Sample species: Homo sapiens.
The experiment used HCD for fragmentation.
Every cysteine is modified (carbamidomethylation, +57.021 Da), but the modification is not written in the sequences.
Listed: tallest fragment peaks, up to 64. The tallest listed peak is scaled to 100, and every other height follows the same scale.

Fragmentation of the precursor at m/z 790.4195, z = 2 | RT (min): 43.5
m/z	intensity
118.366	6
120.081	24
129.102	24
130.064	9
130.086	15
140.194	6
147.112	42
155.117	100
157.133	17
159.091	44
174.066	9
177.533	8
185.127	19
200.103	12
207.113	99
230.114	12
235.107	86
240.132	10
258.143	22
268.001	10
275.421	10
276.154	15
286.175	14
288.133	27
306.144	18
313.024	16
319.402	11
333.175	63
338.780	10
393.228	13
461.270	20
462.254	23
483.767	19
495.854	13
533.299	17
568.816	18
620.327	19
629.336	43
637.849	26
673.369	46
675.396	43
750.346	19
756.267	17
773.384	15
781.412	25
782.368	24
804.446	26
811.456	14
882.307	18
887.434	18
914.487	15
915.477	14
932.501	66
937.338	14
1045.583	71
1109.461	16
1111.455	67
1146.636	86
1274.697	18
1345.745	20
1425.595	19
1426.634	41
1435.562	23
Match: SFAQTLQETLKGEK, confident
Mods: none
Formula: C69H114N18O24
Theoretical neutral mass: 1578.8253 Da
Explained intensity: 59%
Bond coverage: 11 of 13
From protein: Endonuclease/exonuclease/phosphatase family domain-containing protein 1 (EEPD1, Q7L9B9)
Organism: Homo sapiens
Peak assignments: 120.081 imm(F), 129.102 y1-H2O, 130.086 y1-NH3, 147.112 y1, 200.103 int. AQ, 207.113 a2, 230.114 int. QT, 235.107 b2, 258.143 y2-H2O, 276.154 y2, 288.133 b3-H2O, 306.144 b3, 333.175 y3, 461.270 y4, 629.336 y11-NH3²⁺, 637.849 y11²⁺, 673.369 y12²⁺, 675.396 y6, 781.412 precursor-H2O²⁺, 804.446 y7, 887.434 b8-H2O, 914.487 y8-H2O, 915.477 y8-NH3, 932.501 y8, 1045.583 y9, 1146.636 y10, 1274.697 y11, 1345.745 y12